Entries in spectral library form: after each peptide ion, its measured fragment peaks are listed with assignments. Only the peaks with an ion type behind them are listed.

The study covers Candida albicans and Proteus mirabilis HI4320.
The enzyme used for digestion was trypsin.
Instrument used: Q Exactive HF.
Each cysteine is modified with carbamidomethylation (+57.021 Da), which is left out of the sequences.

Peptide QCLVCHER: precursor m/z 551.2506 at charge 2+
m/z 175.119: 100 [y1];
m/z 271.086: 24 [b2-H2O];
m/z 272.071: 53 [b2-NH3];
m/z 441.219: 29 [y3];
m/z 601.254: 53 [y4];
m/z 700.319: 59 [y5];
m/z 813.396: 27 [y6]
Confidence in the match: 99%

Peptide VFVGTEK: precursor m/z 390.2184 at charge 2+
m/z 120.081: 100 [immonium F];
m/z 129.103: 32 [y1-H2O];
m/z 130.087: 11 [y1-NH3];
m/z 141.066: 5 [internal GT-H2O];
m/z 147.113: 18 [y1];
m/z 157.097: 3 [internal VG];
m/z 159.077: 3 [internal GT];
m/z 209.104: 2 [y4-NH3(2+)];
m/z 213.088: 3 [internal TE-H2O];
m/z 219.149: 40 [a2];
m/z 231.098: 3 [internal TE];
m/z 247.145: 10 [b2];
m/z 258.144: 18 [y2-H2O];
m/z 276.156: 9 [y2];
m/z 359.192: 3 [y3-H2O];
m/z 377.203: 7 [y3];
m/z 416.213: 11 [y4-H2O];
m/z 434.225: 20 [y4];
m/z 515.283: 5 [y5-H2O];
m/z 533.294: 21 [y5];
m/z 662.355: 2 [y6-H2O];
m/z 680.363: 10 [y6]
Confidence in the match: 99%

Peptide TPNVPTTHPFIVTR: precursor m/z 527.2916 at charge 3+
m/z 120.081: 56 [immonium F];
m/z 158.092: 5 [y1-NH3];
m/z 171.113: 18 [a2];
m/z 175.119: 23 [y1];
m/z 181.097: 9 [b2-H2O];
m/z 184.109: 7 [internal PN-CO];
m/z 199.108: 28 [b2];
m/z 211.119: 5 [internal TH-CO];
m/z 212.103: 43 [internal PN];
m/z 217.134: 19 [internal PF-CO];
m/z 221.103: 5 [internal TH-H2O];
m/z 235.118: 5 [internal HP];
m/z 239.113: 18 [internal TH];
m/z 245.129: 15 [internal PF];
m/z 259.140: 4 [y2-NH3];
m/z 276.168: 4 [y2];
m/z 282.145: 13 [internal PTT-H2O];
m/z 295.141: 5 [b3-H2O];
m/z 300.155: 4 [internal PTT];
m/z 311.171: 10 [internal PNV];
m/z 313.150: 9 [b3];
m/z 358.212: 13 [y3-NH3];
m/z 375.234: 12 [y3];
m/z 384.224: 4 [a4];
m/z 412.218: 6 [b4];
m/z 437.215: 8 [internal PTTH];
m/z 488.319: 24 [y4];
m/z 635.385: 21 [y5];
m/z 715.415: 4 [y6-NH3];
m/z 732.440: 100 [y6];
m/z 869.494: 11 [y7];
m/z 970.538: 6 [y8];
m/z 1168.638: 9 [y10]
Confidence in the match: 99%

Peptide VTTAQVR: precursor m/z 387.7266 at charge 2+
m/z 158.092: 37 [y1-NH3];
m/z 173.129: 52 [a2];
m/z 175.119: 83 [y1];
m/z 183.112: 16 [b2-H2O];
m/z 201.123: 15 [b2];
m/z 257.161: 14 [y2-NH3];
m/z 274.187: 14 [y2];
m/z 301.150: 15 [internal TAQ];
m/z 402.246: 25 [y3];
m/z 473.282: 43 [y4];
m/z 574.331: 100 [y5];
m/z 675.379: 55 [y6]
Confidence in the match: 99%

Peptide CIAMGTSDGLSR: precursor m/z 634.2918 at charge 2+
m/z 133.043: 11 [a1];
m/z 157.133: 6 [internal IA-CO];
m/z 158.093: 3 [y1-NH3];
m/z 175.119: 16 [y1];
m/z 185.128: 3 [internal IA];
m/z 245.124: 4 [y2-NH3];
m/z 246.127: 100 [a2];
m/z 262.150: 2 [y2];
m/z 274.122: 28 [b2];
m/z 345.159: 19 [b3];
m/z 373.173: 2 [internal SDGL];
m/z 432.257: 33 [y4];
m/z 547.286: 3 [y5];
m/z 735.365: 3 [y7];
m/z 774.377: 2 [y8-H2O];
m/z 792.385: 20 [y8];
m/z 923.425: 16 [y9];
m/z 976.446: 3 [y10-H2O];
m/z 994.462: 31 [y10]
Confidence in the match: 99%

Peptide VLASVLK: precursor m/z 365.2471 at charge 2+
m/z 129.103: 48 [y1-H2O];
m/z 130.086: 31 [y1-NH3];
m/z 147.113: 52 [y1];
m/z 157.133: 10 [internal LA-CO];
m/z 159.113: 10 [internal SV-CO];
m/z 185.128: 11 [internal LA];
m/z 185.165: 100 [a2];
m/z 187.108: 10 [internal SV];
m/z 213.160: 28 [b2];
m/z 240.134: 74 [internal ASV-H2O];
m/z 242.186: 11 [y2-H2O];
m/z 254.149: 28 [internal LAS-H2O];
m/z 258.144: 35 [internal ASV];
m/z 260.197: 80 [y2];
m/z 272.161: 18 [internal LAS];
m/z 343.235: 13 [a4];
m/z 353.218: 16 [b4-H2O];
m/z 359.266: 11 [y3];
m/z 371.233: 19 [b4];
m/z 446.301: 14 [y4];
m/z 517.336: 59 [y5];
m/z 630.417: 21 [y6]
Confidence in the match: 99%